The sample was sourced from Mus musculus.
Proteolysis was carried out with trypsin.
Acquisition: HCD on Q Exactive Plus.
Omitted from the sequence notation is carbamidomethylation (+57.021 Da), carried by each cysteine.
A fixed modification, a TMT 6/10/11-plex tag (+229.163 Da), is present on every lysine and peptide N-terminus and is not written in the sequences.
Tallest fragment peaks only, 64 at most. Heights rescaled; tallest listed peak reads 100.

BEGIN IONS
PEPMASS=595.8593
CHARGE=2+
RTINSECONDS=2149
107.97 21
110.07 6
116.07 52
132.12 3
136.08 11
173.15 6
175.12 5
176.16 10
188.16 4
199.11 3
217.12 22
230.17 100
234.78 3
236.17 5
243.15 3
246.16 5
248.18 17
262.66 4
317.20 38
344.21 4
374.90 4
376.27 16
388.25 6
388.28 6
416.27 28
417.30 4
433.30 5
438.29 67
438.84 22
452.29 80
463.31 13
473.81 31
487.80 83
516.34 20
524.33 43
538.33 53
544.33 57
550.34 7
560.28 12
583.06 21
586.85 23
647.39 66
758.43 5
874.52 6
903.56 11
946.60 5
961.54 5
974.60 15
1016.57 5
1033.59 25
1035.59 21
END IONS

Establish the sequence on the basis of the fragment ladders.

The precursor sits at m/z 595.8593 with charge 2+, so the neutral mass is 1189.704 Da.

y ladder as read from the C-terminus, with water plus a proton (19.018) as the base:
y1 376.27: +357.25 = K(+229.16)
y2 463.31: +87.04 = S
y3 550.34: +87.03 = S
y4 647.39: +97.05 = P
y6 874.52: +227.13 = a gap consistent with A + R, or L/I + N, or Q + V
Step from the last y ion to MH+: 316.19 = S with the terminal +229.16

Stepping through the b ions from the N-terminus, beginning from a proton (1.007):
b1 317.20: +316.19 = S with the terminal +229.16
b2 416.27: +99.07 = V
b3 544.33: +128.06 = Q

The spectrum matches SVQPSSK, whose calculated mass is 1189.707 Da.

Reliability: firm, 99%
Peaks accounted for:
230.17	cleaved tag
647.39	y4
544.33	b3
317.20	b1
416.27	b2
586.85	prec-H2O²⁺
516.34	a3
376.27	y1
463.31	y2
550.34	y3
388.28	a2
874.52	y6
758.43	y5-NH3